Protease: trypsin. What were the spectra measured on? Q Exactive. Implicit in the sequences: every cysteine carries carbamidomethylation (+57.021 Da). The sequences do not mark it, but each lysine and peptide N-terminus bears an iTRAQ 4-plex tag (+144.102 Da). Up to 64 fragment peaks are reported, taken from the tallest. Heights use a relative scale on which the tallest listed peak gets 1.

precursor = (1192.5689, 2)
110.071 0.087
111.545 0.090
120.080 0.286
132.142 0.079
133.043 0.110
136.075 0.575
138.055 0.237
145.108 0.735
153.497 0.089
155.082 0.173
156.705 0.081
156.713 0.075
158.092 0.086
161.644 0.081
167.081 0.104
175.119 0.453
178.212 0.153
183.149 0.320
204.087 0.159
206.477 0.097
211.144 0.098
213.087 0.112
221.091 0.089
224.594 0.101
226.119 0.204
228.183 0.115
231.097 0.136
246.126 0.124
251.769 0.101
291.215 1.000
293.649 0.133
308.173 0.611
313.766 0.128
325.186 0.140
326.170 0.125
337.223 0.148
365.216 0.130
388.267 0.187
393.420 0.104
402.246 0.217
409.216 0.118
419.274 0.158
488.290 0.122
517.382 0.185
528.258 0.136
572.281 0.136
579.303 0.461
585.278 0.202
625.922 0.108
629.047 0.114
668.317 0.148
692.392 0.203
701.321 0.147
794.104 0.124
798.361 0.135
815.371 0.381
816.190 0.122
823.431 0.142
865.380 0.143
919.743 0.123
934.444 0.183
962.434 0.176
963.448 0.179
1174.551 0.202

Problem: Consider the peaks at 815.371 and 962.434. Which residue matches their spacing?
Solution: The spacing of 147.063 matches phenylalanine (F), whose residue mass is 147.068.

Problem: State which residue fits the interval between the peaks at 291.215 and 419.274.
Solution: Gap: 128.059 | Match: glutamine (Q) | Residue mass: 128.059

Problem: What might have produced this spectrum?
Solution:
1. YYGGTEFIDELEMLCQK (very high)

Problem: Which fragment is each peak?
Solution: 291.22 is y1, 145.11 is whole tag, 308.17 is b1, 136.08 is immonium Y, 579.30 is y3, 815.37 is b6, 120.08 is immonium F, 402.25 is y2-NH3, 692.39 is y4, 585.28 is b4, 934.44 is a7, 962.43 is b7, 419.27 is y2, 668.32 is b5-H2O, 823.43 is y5, 528.26 is b3, 133.04 is immonium C(cam)

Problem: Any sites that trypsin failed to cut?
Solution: No.